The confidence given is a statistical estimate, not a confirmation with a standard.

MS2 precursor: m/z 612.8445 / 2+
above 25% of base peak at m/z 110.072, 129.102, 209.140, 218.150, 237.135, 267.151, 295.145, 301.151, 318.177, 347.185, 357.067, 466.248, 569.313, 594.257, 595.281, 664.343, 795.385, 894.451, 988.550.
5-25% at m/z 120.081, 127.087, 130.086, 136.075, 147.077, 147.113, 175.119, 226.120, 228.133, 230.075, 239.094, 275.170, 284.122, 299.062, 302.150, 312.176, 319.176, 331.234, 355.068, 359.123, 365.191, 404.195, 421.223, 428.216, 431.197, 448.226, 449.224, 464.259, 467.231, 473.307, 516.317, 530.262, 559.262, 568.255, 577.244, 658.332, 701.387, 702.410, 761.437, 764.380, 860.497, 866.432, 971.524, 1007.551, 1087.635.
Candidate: HVQVAEMVIAK, probability 99%
PTMs: none; Formula: C54H93N15O15S; Bonds covered: 8 of 10; Precursor neutral mass: 1223.674 Da; Residues whose order the peaks leave open: H1-V2, A5-E6
Peak annotations: {"a2": 209.140, "b2": 237.135, "b7": 795.385, "b8": 894.451, "y1-H2O": 129.102, "y9": 988.550, "b6": 664.343, "H immonium": 110.072, "y2": 218.150, "b3-H2O": 347.185, "y1": 147.113, "y9-NH3": 971.524, "y8": 860.497, "y3": 331.234, "internal-VAEM": 431.197, "y1-NH3": 130.086, "b3": 365.191, "b4": 464.259, "internal-QVAE": 428.216}

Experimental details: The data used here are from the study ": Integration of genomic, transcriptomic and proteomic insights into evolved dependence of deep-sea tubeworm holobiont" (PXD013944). Recorded for this sample: organism: Paraescarpia echinospica with endosymbiont; material: trophosome; setting: deep-sea cold seep. Protease: trypsin. The spectra were recorded on LTQ Orbitrap.